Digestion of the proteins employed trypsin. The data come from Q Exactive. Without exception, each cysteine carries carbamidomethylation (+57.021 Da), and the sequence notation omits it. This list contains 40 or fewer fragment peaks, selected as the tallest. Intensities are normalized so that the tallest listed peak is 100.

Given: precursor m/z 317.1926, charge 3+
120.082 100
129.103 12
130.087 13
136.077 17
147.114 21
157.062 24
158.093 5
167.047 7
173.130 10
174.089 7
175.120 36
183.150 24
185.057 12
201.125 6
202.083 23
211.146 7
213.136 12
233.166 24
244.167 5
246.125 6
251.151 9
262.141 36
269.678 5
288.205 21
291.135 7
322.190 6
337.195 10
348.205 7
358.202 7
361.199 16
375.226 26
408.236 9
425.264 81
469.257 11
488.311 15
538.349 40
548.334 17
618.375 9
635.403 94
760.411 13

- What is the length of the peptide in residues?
  A total of 8 residues.

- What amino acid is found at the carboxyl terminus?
  Arginine, R.

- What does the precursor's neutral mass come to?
  That works out to 948.556 Da: (m/z − 1.00728) × 3.

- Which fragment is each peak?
  175.12  y1 +R
288.21  y2 +L
425.26  y3 +H
213.14  y3(2+)
538.35  y4 +L
269.68  y4(2+)
635.40  y5 +P
375.23  y6(2+) +N
201.13  b2 +LS
158.09  y1-NH3
408.24  y3-NH3
618.38  y5-NH3
173.13  a2
174.09  internal-SN-CO
183.15  internal-PL-CO
202.08  internal-SN
211.15  internal-PL
251.15  internal-LH
348.21  internal-PLH

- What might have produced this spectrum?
  LSNPLHLR [99%]